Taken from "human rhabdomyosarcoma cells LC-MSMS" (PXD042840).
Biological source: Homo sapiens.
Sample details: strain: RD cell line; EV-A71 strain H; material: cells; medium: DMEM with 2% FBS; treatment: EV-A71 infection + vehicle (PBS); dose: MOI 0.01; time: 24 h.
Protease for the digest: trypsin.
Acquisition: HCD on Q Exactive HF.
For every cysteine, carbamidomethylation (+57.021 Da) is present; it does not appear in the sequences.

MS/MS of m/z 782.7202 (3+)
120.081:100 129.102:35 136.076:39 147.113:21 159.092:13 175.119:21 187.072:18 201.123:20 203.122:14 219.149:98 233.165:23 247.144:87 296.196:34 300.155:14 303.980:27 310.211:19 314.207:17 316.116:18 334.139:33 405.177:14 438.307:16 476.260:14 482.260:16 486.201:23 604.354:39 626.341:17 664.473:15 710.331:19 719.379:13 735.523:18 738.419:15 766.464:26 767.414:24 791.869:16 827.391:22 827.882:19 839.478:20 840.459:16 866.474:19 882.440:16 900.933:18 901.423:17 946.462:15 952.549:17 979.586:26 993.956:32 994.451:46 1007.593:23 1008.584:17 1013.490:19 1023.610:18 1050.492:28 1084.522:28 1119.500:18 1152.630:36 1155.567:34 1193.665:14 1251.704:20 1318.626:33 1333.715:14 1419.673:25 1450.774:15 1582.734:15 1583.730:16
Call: VFIGEFAYTYAAMYDKGPFR
Estimated confidence: 99%
Could also be: -
Modifications: none | Monoisotopic mass: 2345.1191 Da | Mass error: +8.4 ppm | Matched intensity: 54% | Bond coverage: 15 of 19 | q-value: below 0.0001 | Protein match: NAD(P)H dehydrogenase [quinone] 1 (NQO1, P15559) | Neutral mass: 2345.139 Da
Peak assignments:
120.081 100 imm. F
129.102 35 unknown
136.076 39 imm. Y
147.113 21 unknown
159.092 13 unknown
175.119 21 y1
187.072 18 int(GE)
201.123 20 unknown
203.122 14 unknown
219.149 98 a2
233.165 23 unknown
247.144 87 b2
296.196 34 unknown
300.155 14 int(IGE)
303.980 27 unknown
310.211 19 unknown
314.207 17 unknown
316.116 18 unknown
334.139 33 int(GEF)
405.177 14 int(GEFA)
438.307 16 unknown
476.260 14 y4
482.260 16 unknown
486.201 23 unknown
604.354 39 y5
626.341 17 unknown
664.473 15 unknown
710.331 19 y12 2+
719.379 13 y6
735.523 18 unknown
738.419 15 unknown
766.464 26 unknown
767.414 24 unknown
791.869 16 y13 2+
827.391 22 y14 2+
827.882 19 unknown
839.478 20 unknown
840.459 16 unknown
866.474 19 unknown
882.440 16 y7
900.933 18 y15 2+
901.423 17 unknown
946.462 15 unknown
952.549 17 unknown
979.586 26 unknown
993.956 32 y17 2+
994.451 46 y17 2+ isotope
1007.593 23 unknown
1008.584 17 unknown
1013.490 19 y8
1023.610 18 unknown
1050.492 28 y18 2+
1084.522 28 y9
1119.500 18 unknown
1152.630 36 unknown
1155.567 34 y10
1193.665 14 unknown
1251.704 20 unknown
1318.626 33 y11
1333.715 14 unknown
1419.673 25 y12
1450.774 15 unknown
1582.734 15 y13
1583.730 16 y13 isotope